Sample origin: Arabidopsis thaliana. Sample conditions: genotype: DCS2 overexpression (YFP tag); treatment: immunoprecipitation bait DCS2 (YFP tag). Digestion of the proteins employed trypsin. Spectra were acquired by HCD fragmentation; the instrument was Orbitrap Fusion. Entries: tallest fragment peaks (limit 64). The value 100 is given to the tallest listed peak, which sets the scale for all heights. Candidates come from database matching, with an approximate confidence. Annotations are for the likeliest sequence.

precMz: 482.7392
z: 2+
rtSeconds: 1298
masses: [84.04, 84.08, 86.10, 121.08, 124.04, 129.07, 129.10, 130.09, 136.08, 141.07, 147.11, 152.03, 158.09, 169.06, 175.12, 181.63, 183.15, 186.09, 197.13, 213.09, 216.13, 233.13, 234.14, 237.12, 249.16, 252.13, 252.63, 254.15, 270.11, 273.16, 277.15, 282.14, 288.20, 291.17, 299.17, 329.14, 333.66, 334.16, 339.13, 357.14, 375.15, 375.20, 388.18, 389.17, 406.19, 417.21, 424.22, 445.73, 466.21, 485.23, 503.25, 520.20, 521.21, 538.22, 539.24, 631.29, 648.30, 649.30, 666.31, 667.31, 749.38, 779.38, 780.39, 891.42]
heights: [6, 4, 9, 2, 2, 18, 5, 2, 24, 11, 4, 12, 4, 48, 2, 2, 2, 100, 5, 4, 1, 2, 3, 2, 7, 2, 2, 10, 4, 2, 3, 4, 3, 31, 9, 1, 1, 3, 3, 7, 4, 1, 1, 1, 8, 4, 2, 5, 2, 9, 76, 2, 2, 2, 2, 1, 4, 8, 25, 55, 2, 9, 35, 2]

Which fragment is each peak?
147.11 is y1 +K, 234.14 is y2 +S, 291.17 is y3 +G, 406.19 is y4 +D, 503.25 is y5 +P, 252.13 is y5²⁺, 666.31 is y6 +Y, 333.66 is y6²⁺, 779.38 is y7 +I, 186.09 is b2 +GQ, 299.17 is b3 +I, 129.10 is y1-H2O, 130.09 is y1-NH3, 216.13 is y2-H2O, 273.16 is y3-H2O, 388.18 is y4-H2O, 485.23 is y5-H2O, 648.30 is y6-H2O, 169.06 is b2-NH3, 282.14 is b3-NH3, 158.09 is a2, 213.09 is int PD, 249.16 is int IY-CO, 270.11 is int PDG, 277.15 is int IY, 357.14 is int PDGS, 84.04 is imm Q-NH3, 84.08 is imm K-NH3, 86.10 is imm L/I, 136.08 is imm Y

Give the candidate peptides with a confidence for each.
GQIYPDGSK
Estimated probability: 0.99

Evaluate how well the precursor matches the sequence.
The error is -2.4 ppm relative to the theoretical m/z of 482.7404.

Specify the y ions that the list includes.
y1, y2, y3, y4, y5, y6 and y7.